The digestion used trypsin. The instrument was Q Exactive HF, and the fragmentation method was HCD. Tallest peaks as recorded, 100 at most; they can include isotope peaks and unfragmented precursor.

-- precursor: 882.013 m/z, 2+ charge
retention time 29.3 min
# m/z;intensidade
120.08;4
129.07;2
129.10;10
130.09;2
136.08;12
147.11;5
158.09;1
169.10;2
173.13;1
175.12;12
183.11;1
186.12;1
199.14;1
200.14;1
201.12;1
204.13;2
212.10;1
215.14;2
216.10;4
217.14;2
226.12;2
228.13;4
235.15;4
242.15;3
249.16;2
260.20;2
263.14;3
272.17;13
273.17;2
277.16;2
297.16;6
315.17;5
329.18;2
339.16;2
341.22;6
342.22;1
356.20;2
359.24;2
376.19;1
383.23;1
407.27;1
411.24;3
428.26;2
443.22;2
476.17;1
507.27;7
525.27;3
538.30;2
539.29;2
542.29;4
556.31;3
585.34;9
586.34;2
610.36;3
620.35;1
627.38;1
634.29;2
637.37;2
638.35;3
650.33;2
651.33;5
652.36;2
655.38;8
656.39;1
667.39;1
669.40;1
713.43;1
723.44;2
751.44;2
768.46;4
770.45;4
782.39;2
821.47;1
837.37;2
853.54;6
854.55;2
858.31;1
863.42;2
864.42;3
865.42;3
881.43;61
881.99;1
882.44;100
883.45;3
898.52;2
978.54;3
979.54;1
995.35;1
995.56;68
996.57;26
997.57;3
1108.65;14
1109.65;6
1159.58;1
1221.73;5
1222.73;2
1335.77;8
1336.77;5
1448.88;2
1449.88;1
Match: VSQLNLLPQGKPEALR
Confidence: 0.99
PTMs: none; Elemental formula: C78H135N23O23; Calculated mass: 1762.0101 Da; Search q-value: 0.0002; Residues whose order the peaks leave open: V1-Q3, P12-E13, A14-L15
Fragment ions: y9 at 995.56, y9 M+1 at 996.57, y10 at 1108.65, y1 at 175.12, y5 at 585.34, y12 at 1335.77, b6 at 655.38, y10 M+1 at 1109.65, internal LNL at 341.22, b3-H2O at 297.16, y11 at 1221.73, b3 at 315.17, y12 M+1 at 1336.77, b5 at 542.29, internal LN at 228.13, y7 at 770.45, internal SQ at 216.10, b7 at 768.46, y9-NH3 at 978.54, b6-NH3 at 638.35, internal PQGK at 411.24, y9 M+2 at 997.57, internal QL at 242.15, b5-NH3 at 525.27, b4 at 428.26, y11 M+1 at 1222.73, internal PQ at 226.12, y3 at 359.24, internal SQL at 329.18, b2-H2O at 169.10, y8 at 898.52, b7-NH3 at 751.44, y5 M+1 at 586.34, internal QLN at 356.20, internal SQLN at 443.22, b6-H2O at 637.37, internal LNL M+1 at 342.22, y1-NH3 at 158.09, internal GK at 186.12, y9-NH3 M+1 at 979.54, a6 at 627.38, internal LN-CO at 200.14, y6 at 713.43